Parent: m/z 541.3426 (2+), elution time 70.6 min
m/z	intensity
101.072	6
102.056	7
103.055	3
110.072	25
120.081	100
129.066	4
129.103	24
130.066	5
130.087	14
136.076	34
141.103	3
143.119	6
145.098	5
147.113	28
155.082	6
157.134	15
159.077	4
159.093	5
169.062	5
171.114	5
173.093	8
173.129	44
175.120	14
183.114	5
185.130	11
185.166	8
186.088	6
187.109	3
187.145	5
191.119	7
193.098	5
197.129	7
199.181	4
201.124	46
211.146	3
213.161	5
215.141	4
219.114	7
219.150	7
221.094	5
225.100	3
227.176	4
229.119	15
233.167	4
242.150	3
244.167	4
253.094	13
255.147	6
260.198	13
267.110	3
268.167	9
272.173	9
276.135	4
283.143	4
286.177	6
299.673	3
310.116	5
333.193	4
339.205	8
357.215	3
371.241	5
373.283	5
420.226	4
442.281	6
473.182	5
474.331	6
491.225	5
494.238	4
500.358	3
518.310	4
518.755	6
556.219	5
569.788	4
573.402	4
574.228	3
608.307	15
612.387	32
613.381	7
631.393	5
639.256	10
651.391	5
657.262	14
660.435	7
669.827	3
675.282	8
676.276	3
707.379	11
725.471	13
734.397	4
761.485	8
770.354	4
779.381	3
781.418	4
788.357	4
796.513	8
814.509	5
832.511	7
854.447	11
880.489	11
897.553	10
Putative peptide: ALTALGLAVPR
Assignment confidence: very high
Molecular formula: C49H88N14O13
Calculated monoisotopic mass: 1080.6655 Da
Explained intensity: 17%
Organism: Homo sapiens
Precursor neutral mass: 1080.671 Da
Order taken from the database: A1-L2, G6-L7
Ion assignments: 175.120 y1; 272.173 y2; 371.241 y3; 442.281 y4; 612.387 y6; 725.471 y7; 796.513 y8; 897.553 y9; 185.130 b2; 286.177 b3; 357.215 b4; 255.147 y2-NH3; 268.167 b3-H2O; 339.205 b4-H2O; 157.134 a2
Probable co-eluting peptide: DLFVSTSWK, charge 2, m/z 541.78; its peaks: 147.113 y1; 229.119 b2; 333.193 y2; 420.226 y3; 608.307 y5; 707.379 y6; 854.447 y7

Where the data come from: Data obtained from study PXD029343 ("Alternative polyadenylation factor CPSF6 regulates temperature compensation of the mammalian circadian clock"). The origin of the sample is Homo sapiens. The study asks how knockdown of the polyadenylation factor CPSF6 alters temperature compensation of the circadian clock in human U-2 OS cells. Control (non-silencing shRNA) and CPSF6 knockdown cells were grown at 32, 37 and 39 °C in four replicates each. Proteomes were compared alongside 3′-end RNA-seq. Conditions of this sample: strain: U-2 OS; material: cells. The peptides come from proteins digested with trypsin. Instrument = Q Exactive HF; fragmentation = HCD.